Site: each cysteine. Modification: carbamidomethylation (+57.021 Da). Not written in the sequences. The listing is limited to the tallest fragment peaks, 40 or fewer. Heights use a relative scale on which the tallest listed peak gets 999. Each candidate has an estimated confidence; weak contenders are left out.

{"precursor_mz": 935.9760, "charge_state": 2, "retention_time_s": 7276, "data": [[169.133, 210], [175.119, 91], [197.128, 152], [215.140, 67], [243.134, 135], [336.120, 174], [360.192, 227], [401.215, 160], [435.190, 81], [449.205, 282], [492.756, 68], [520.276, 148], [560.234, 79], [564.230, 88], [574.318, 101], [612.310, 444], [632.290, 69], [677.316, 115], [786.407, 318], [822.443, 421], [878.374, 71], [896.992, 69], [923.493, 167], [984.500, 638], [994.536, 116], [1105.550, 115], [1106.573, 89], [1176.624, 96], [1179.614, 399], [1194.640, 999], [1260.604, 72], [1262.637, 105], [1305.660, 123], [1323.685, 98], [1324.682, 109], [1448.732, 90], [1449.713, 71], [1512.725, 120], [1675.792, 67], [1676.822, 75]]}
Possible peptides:
* LGYDVEPLPTPDNEALK (fairly confident, 90%)
Modified residues: none | Elemental formula: C84H131N19O29 | Monoisotopic mass: 1869.9360 Da | Bonds covered: 7 of 16 | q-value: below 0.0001 | Protein's organism: Aquifex aeolicus | Order taken from the database: L1-D4, P7-L8, P11-D12, N13-K17
Matched peaks:
1194.640 → y11
984.500 → b9
786.407 → y7
449.205 → b4
336.120 → GYD internal
677.316 → b6
1324.682 → y12 iso1
574.318 → y5
1323.685 → y12
1176.624 → y11-H2O
435.190 → GYDV internal
492.756 → y9++

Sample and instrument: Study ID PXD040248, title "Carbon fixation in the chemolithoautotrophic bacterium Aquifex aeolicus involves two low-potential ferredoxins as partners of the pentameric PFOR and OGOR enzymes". The sample under study is from Aquifex aeolicus. Conditions of this sample: strain: VF5; material: cells; medium: SME mineral medium with thiosulfate under H2/CO2; time: late exponential phase; extract: total protein extract (5% SDS), S-Trap digestion. Protein cleavage by trypsin. Instrument and fragmentation method: Q Exactive, HCD.